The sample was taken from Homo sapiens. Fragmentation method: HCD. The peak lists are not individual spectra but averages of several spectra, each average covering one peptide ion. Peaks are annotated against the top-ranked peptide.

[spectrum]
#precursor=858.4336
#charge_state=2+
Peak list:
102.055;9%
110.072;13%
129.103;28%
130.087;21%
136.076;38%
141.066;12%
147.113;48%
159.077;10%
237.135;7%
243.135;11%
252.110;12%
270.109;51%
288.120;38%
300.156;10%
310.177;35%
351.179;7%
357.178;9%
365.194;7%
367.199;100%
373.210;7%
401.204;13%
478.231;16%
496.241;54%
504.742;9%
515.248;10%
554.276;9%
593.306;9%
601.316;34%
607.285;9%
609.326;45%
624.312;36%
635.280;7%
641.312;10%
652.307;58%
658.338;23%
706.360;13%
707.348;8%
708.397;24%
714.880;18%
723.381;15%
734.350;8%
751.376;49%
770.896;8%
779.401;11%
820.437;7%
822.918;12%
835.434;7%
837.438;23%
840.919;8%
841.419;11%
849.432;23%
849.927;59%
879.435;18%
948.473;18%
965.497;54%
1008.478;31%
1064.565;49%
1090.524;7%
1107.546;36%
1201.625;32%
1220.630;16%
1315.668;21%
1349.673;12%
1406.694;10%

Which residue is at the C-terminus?
K (lysine).

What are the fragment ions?
y1 +K 147.113; y2 +Y 310.177; y3 +G 367.199; y4 +E 496.241; y5 +L 609.326; y6 +V 708.397; y7 +E 837.438; y8 +Q 965.497; y9 +V 1064.565; y10 +H 1201.625; y10++ 601.316; y11 +N 1315.668; y11++ 658.338; y12++ +L 714.880; y13++ +E 779.401; y14++ +S 822.918; b2 +AS 159.077; b3 +E 288.120; b4 +L 401.204; b5 +N 515.248; b6 +H 652.307; b7 +V 751.376; b8 +Q 879.435; b9 +E 1008.478; b9++ 504.742; b10 +V 1107.546; b10++ 554.276; b11 +L 1220.630; b12 +E 1349.673; b13 +G 1406.694; y1-H2O 129.103; y1-NH3 130.087; y4-H2O 478.231; y8-NH3 948.473; y12-NH3++ 706.360; b2-H2O 141.066; b3-H2O 270.109; b6-NH3 635.280; b7-NH3 734.350; b10-NH3 1090.524; a4 373.210; a6 624.312; a7 723.381; precursor-H2O++ 849.432; precursor-NH3++ 849.927; internal HV 237.135; internal EL 243.135; internal NH 252.110; internal LEG 300.156; internal NHV 351.179; internal ELN 357.178; internal LNH 365.194; imm E 102.055; imm H 110.072; imm Y 136.076

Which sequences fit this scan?
ASELNHVQEVLEGYK
Match confidence: 99%

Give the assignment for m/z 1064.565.
That peak, m/z 1064.565, is y9: the last 9 residues (VQEVLEGYK), charge 1+.